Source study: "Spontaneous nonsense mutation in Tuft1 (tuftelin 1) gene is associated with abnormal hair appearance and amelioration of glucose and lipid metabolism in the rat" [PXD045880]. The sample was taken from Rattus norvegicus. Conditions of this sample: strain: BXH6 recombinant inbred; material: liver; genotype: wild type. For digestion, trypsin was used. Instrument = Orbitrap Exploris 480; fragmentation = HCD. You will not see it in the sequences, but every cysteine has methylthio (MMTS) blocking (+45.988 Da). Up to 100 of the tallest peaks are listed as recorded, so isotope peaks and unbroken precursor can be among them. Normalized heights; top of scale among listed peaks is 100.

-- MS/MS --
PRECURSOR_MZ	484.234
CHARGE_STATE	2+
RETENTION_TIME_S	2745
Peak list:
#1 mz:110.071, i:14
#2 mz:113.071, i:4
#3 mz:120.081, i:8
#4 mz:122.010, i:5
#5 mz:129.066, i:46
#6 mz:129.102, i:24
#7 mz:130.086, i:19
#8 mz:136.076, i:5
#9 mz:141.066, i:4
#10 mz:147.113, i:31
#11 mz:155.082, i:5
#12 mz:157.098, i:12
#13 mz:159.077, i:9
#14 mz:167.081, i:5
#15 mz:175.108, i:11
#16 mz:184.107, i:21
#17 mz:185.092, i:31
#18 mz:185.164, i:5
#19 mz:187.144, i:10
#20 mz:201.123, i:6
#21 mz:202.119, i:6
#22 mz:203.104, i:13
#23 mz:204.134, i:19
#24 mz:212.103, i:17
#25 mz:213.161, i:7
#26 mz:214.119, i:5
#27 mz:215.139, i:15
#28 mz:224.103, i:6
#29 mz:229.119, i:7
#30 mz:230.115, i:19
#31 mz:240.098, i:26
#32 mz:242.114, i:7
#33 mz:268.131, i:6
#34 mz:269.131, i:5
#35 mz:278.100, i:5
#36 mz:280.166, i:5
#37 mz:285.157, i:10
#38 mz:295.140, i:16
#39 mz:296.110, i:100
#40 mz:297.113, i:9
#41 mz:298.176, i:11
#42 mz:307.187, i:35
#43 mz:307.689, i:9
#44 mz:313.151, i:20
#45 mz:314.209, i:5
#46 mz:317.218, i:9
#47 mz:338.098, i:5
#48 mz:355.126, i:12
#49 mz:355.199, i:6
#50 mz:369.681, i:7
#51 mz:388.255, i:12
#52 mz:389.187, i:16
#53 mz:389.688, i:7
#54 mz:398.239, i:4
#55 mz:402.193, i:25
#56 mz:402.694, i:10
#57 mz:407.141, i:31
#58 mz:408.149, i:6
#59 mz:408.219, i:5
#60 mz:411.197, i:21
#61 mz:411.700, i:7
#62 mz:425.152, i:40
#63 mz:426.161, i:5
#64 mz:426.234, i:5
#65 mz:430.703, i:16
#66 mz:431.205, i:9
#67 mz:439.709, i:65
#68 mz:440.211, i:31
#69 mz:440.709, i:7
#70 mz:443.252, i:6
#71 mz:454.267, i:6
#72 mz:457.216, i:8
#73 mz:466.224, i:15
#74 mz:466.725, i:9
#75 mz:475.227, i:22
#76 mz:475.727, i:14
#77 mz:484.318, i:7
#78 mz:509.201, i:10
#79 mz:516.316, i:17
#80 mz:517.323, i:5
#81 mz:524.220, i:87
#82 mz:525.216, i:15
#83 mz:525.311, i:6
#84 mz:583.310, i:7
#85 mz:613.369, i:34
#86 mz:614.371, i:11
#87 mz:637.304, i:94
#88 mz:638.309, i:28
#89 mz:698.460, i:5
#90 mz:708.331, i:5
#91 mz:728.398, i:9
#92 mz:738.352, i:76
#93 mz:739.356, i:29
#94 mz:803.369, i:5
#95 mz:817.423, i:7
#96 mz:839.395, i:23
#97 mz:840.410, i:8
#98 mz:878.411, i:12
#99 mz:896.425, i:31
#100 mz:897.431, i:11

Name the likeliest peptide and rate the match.
AGTTLVECK - confident, 99%

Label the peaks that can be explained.
129.066 b2, 129.102 y1-H2O, 130.086 y1-NH3, 141.066 internal-GT-H2O, 147.113 y1, 159.077 internal-GT, 175.108 internal-TT-CO, 185.092 internal-TT-H2O, 185.164 internal-LV-CO, 187.144 internal-TL-CO, 201.123 internal-VE-CO, 202.119 a3, 203.104 internal-TT, 212.103 b3-H2O, 213.161 internal-LV, 215.139 internal-TL, 229.119 internal-VE, 230.115 b3, 278.100 y2-H2O, 296.110 y2, 297.113 y2 13C, 313.151 b4-H2O, 314.209 internal-TLV, 369.681 y6(2+), 407.141 y3-H2O, 411.197 y7-H2O(2+), 411.700 y7-H2O(2+) 13C, 425.152 y3, 426.234 b5-H2O, 439.709 y8-H2O(2+), 440.211 y8-H2O(2+) 13C, 440.709 y8-H2O(2+) 13C2, 443.252 internal-TLVE, 475.227 precursor-H2O(2+), 475.727 precursor-H2O(2+) 13C, 524.220 y4, 637.304 y5, 638.309 y5 13C, 738.352 y6, 739.356 y6 13C, 839.395 y7, 878.411 y8-H2O, 896.425 y8, 897.431 y8 13C

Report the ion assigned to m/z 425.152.
m/z 425.152: y3, the last 3 residues (ECK), charge 1+.

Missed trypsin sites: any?
Missed cleavages: none.

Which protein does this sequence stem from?
Probable imidazolonepropionase (Amdhd1, D4AAV1), residues 233 to 241; it is shared, with other genes numbering 1.

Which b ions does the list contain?
b2 and b3.